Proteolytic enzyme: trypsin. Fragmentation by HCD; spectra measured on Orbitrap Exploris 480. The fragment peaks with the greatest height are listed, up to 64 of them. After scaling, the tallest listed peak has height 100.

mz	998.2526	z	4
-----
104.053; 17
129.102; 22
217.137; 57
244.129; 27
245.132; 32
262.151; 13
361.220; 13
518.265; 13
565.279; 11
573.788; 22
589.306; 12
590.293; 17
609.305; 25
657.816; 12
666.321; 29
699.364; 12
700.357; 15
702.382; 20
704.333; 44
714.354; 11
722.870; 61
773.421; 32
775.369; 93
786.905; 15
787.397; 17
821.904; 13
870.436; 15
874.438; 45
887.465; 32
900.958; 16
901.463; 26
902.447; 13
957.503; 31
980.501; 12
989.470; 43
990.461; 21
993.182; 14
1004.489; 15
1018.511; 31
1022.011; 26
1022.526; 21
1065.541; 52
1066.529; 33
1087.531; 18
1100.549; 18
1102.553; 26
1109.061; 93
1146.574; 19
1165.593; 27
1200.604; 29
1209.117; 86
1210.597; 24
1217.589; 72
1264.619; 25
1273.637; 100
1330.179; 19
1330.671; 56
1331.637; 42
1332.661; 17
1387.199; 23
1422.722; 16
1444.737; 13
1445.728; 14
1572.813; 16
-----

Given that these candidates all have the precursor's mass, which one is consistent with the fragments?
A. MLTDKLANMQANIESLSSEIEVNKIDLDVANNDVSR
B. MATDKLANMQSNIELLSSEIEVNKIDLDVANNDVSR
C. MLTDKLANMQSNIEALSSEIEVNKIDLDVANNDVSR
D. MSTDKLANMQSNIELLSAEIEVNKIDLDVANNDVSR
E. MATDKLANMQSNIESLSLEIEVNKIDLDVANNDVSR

The answer is A.

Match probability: 99%
Fragment annotation:
104.053 → Imm-M
217.137 → a2
244.129 → internal-DK
245.132 → b2
262.151 → y2
361.220 → y3
565.279 → b10-NH3(2+)
573.788 → b10(2+)
589.306 → b5
590.293 → y5
609.305 → b11(2+)
657.816 → b12-NH3(2+)
666.321 → b12(2+)
702.382 → b6
704.333 → y6
714.354 → b13-NH3(2+)
722.870 → b13(2+)
773.421 → b7
775.369 → y7
786.905 → y14(2+)
787.397 → b14(2+)
821.904 → b15-H2O(2+)
870.436 → b8-NH3
874.438 → y8
887.465 → b8
900.958 → y16(2+)
901.463 → y16(2+)+i
957.503 → y17(2+)
989.470 → y9
1018.511 → b9
1022.011 → y18(2+)
1065.541 → y19(2+)
1100.549 → y20-NH3(2+)
1102.553 → y10
1109.061 → y20(2+)
1146.574 → b10
1165.593 → y21(2+)
1200.604 → b22-H2O(2+)
1209.117 → y22(2+)
1210.597 → b33(3+)
1217.589 → b11
1264.619 → y23-H2O(2+)
1273.637 → y23(2+)
1330.179 → y24(2+)
1330.671 → y12
1331.637 → b12
1387.199 → b25(2+)
1422.722 → y26(2+)
1444.737 → b13
1572.813 → y14